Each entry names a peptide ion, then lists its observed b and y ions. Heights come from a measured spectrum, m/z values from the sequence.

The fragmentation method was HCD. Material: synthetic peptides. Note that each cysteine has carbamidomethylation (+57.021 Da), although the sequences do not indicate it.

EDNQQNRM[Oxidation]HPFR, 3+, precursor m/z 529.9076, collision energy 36
175.119 ... 31 "y1"
210.124 ... 15 "y3 2+"
245.077 ... 7 "b2"
278.653 ... 4 "y4 2+"
322.187 ... 10 "y2"
352.171 ... 1 "y5 2+"
359.120 ... 4 "b3"
419.240 ... 100 "y3"
430.221 ... 4 "y6 2+"
487.243 ... 15 "y7 2+"
551.272 ... 19 "y8 2+"
556.299 ... 16 "y4"
615.301 ... 9 "y9 2+"
672.323 ... 15 "y10 2+"
703.334 ... 20 "y5"
729.836 ... 11 "y11 2+"

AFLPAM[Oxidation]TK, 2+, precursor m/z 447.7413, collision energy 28
147.113 ... 2 "y1"
219.113 ... 64 "b2"
248.160 ... 5 "y2"
282.147 ... 20 "y5 2+"
332.197 ... 5 "b3"
338.689 ... 13 "y6 2+"
395.196 ... 4 "y3"
466.233 ... 5 "y4"
500.287 ... 4 "b5"
563.286 ... 100 "y5"
676.370 ... 28 "y6"
823.438 ... 1 "y7"

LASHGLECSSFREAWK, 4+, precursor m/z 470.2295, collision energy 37
147.113 ... 100 "y1"
185.128 ... 7 "b2"
333.192 ... 31 "y2"
466.241 ... 27 "b5"
505.756 ... 8 "y8 2+"
536.253 ... 60 "y13 3+"
585.772 ... 23 "y9 2+"
595.269 ... 18 "b11 2+"
650.293 ... 28 "y10 2+"
706.835 ... 8 "y11 2+"
735.346 ... 78 "y12 2+"
803.875 ... 7 "y13 2+"
836.441 ... 26 "y6"
923.473 ... 29 "y7"
1010.505 ... 37 "y8"
1170.536 ... 29 "y9"
1299.579 ... 12 "y10"

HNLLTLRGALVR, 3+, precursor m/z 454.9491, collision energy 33
175.119 ... 18 "y1"
239.642 ... 1 "b4 2+"
252.109 ... 16 "b2"
258.169 ... 1 "y5 2+"
274.187 ... 1 "y2"
290.166 ... 1 "b5 2+"
336.219 ... 1 "y6 2+"
365.193 ... 4 "b3"
387.271 ... 1 "y3"
392.761 ... 2 "y7 2+"
424.759 ... 1 "b7 2+"
443.285 ... 6 "y8 2+"
453.269 ... 2 "b8 2+"
458.309 ... 1 "y4"
478.277 ... 2 "b4"
488.788 ... 3 "b9 2+"
499.827 ... 13 "y9 2+"
515.330 ... 9 "y5"
545.330 ... 4 "b10 2+"
556.369 ... 42 "y10 2+"
579.325 ... 1 "b5"
594.864 ... 1 "b11 2+"
613.391 ... 100 "y11 2+"
671.431 ... 1 "y6"
784.515 ... 1 "y7"
976.569 ... 1 "b9"
1089.653 ... 1 "b10"

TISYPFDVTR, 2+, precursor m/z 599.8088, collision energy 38
175.119 ... 27 "y1"
215.139 ... 53 "b2"
276.167 ... 7 "y2"
302.171 ... 20 "b3"
367.695 ... 17 "y6 2+"
375.235 ... 41 "y3"
490.262 ... 12 "y4"
637.330 ... 14 "y5"
734.383 ... 91 "y6"
897.446 ... 16 "y7"
984.479 ... 100 "y8"

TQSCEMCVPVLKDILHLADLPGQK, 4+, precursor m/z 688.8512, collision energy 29
147.113 ... 16 "y1"
230.114 ... 58 "b2"
275.171 ... 3 "y2"
317.146 ... 6 "b3"
332.193 ... 5 "y3"
429.246 ... 39 "y4"
489.772 ... 11 "y9 2+"
542.330 ... 26 "y5"
546.314 ... 3 "y10 2+"
586.349 ... 35 "y16 3+"
602.856 ... 6 "y11 2+"
606.219 ... 4 "b5"
657.357 ... 17 "y6"
660.370 ... 17 "y12 2+"
716.395 ... 11 "y19 3+"
724.417 ... 14 "y13 2+"
728.394 ... 32 "y7"
737.259 ... 4 "b6"
759.410 ... 12 "y20 3+"
780.959 ... 23 "y14 2+"
812.753 ... 11 "y21 3+"
830.493 ... 7 "y15 2+"
841.478 ... 19 "y8"
841.764 ... 48 "y22 3+"
879.020 ... 100 "y16 2+"
884.450 ... 7 "y23 3+"
928.554 ... 12 "y17 2+"
978.537 ... 13 "y9"
1008.569 ... 16 "y18 2+"
1048.521 ... 3 "b18 2+"
1074.089 ... 12 "y19 2+"
1091.621 ... 6 "y10"
1138.611 ... 9 "y20 2+"
1204.705 ... 4 "y11"
1447.827 ... 3 "y13"

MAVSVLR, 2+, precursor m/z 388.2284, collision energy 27
175.119 ... 11 "y1"
203.085 ... 47 "b2"
287.190 ... 2 "y5 2+"
288.203 ... 4 "y2"
302.153 ... 5 "b3"
387.271 ... 10 "y3"
389.185 ... 1 "b4"
474.303 ... 73 "y4"
573.372 ... 100 "y5"
644.409 ... 76 "y6"

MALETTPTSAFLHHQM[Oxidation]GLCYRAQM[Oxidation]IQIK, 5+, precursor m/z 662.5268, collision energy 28
147.113 ... 26 "y1"
203.085 ... 85 "b2"
260.197 ... 13 "y2"
316.169 ... 24 "b3"
388.255 ... 5 "y3"
445.212 ... 15 "b4"
501.340 ... 5 "y4"
546.259 ... 5 "b5"
591.293 ... 6 "y14 3+"
636.980 ... 11 "y15 3+"
647.307 ... 15 "b6"
661.654 ... 9 "b18 3+"
663.836 ... 9 "y10 2+"
682.666 ... 20 "y16 3+"
720.361 ... 19 "y17 3+"
744.360 ... 6 "b7"
748.889 ... 5 "y12 2+"
769.377 ... 28 "b14 2+"
769.383 ... 28 "y18 3+"
793.062 ... 29 "y19 3+"
822.073 ... 53 "y20 3+"
822.407 ... 82 "y13 2+"
833.406 ... 7 "b15 2+"
855.756 ... 38 "y21 3+"
886.436 ... 19 "y14 2+"
888.107 ... 100 "y22 3+"
921.789 ... 16 "y23 3+"
954.966 ... 18 "y15 2+"
955.472 ... 37 "y24 3+"
991.977 ... 11 "b18 2+"
998.486 ... 7 "y25 3+"
1023.495 ... 19 "y16 2+"
1080.037 ... 6 "y17 2+"
1153.571 ... 6 "y18 2+"